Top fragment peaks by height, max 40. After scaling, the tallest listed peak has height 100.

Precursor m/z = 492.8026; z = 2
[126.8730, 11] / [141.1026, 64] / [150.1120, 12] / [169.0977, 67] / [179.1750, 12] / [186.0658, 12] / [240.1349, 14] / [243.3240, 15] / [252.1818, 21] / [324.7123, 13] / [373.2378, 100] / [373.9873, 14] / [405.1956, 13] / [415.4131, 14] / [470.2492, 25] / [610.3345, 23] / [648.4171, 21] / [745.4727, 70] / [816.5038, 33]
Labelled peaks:
373.2378 y7++
745.4727 y7
169.0977 b2
141.1026 a2
816.5038 y8
648.4171 y6
252.1818 y2
240.1349 b3
324.7123 y6++
Best match: APAPPVLSPK[Label:13C(6)15N(2)]
Probability: 80%

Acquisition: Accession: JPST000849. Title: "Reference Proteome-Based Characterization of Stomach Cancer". Sample origin: Homo sapiens. The sample: strain: SNU-5; material: cells; health: stomach cancer; fraction: fraction 7. Proteins were subjected to digestion with trypsin. Mass spectrometer: Q Exactive. Fragmentation method: HCD.